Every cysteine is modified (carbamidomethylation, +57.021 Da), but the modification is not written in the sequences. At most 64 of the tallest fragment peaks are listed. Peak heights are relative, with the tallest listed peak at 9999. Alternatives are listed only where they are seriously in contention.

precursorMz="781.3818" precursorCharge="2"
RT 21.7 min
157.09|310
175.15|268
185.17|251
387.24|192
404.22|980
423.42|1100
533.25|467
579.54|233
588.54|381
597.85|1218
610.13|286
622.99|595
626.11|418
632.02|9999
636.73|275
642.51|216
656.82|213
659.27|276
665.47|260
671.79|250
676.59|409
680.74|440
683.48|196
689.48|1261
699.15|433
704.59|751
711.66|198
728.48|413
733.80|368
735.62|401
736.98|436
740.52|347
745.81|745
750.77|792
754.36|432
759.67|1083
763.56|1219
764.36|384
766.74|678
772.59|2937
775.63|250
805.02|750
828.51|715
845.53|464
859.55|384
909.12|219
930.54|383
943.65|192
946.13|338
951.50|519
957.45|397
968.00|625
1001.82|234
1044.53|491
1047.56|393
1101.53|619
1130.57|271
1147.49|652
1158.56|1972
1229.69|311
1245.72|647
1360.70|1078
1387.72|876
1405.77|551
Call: ALDSGGSEGRVEATGR
Estimated probability: 99%
PTMs: none
Error: -0.1 ppm
Matched intensity: 56%
Cleavages seen: 8 of 15
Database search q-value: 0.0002
Order not fixed by the main ion series: A1-L2, S4-E8, G9-R10, T14-G15
Fragment matches:
m/z 175.15: y1
m/z 404.22: y4
m/z 533.25: y5
m/z 845.53: y8
m/z 423.42: y8++
m/z 632.02: y13++
m/z 689.48: y14++
m/z 185.17: b2
m/z 930.54: b10
m/z 1158.56: b12
m/z 1229.69: b13
m/z 1387.72: b15
m/z 828.51: y8-NH3
m/z 957.45: y9-NH3
m/z 1044.53: y10-NH3
m/z 1101.53: y11-NH3
m/z 1245.72: y13-NH3
m/z 1360.70: y14-NH3
m/z 1130.57: a12
m/z 772.59: prec-H2O++

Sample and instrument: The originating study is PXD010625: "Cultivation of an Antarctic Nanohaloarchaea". The sample: run type: fraction series; organism: Candidatus Nanohaloarchaeum antarcticus with Halorubrum lacusprofundi (enrichment co-culture); material: cells (whole cell protein extract); extract: SDS-PAGE gel slice, in-gel trypsin digest; fraction: gel slice below 52 kDa. Protein cleavage by trypsin. The instrument was Orbitrap Fusion Lumos. Fragment masses are of low resolution, good to about 0.5 m/z.